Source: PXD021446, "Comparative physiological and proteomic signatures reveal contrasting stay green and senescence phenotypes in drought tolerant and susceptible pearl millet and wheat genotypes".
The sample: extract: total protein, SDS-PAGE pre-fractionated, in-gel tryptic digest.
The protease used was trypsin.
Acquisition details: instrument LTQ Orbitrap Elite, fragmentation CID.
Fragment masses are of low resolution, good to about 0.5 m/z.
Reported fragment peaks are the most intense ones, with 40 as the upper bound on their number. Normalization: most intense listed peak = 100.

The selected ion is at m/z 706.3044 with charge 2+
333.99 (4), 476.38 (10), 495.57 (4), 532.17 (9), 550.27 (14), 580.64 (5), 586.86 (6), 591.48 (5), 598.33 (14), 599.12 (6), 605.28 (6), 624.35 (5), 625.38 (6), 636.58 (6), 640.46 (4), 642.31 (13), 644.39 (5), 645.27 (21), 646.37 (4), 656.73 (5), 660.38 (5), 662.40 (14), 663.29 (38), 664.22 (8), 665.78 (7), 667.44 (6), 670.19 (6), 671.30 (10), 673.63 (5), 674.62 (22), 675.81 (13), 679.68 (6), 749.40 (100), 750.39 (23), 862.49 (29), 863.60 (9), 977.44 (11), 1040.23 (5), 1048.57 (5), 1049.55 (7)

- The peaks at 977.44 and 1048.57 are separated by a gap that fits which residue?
  Peak-to-peak difference 71.13; matches alanine (A), residue mass 71.04.

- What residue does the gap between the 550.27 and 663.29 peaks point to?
  Between the peaks lies a gap of 113.02, matching leucine or isoleucine (L/I), for which the residue mass is 113.08.

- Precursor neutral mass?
  Subtract 1.00728 from the m/z and multiply the result by 2: 1410.594 Da.

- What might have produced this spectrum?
  1. TDM(ox)ADIGSEETAR, very strong, 98%

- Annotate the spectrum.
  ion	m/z
y4	476.38
y5 +E	605.28
y7 +GS	749.40
y8 +I	862.49
y9 +D	977.44
y10 +A	1048.57
y11++ +M(ox)	598.33
b5	550.27
b6 +I	663.29
b5-H2O	532.17
b6-H2O	645.27
b6-H2O M+1	646.37
b6 M+1	664.22
y7 M+1	750.39
y8 M+1	863.60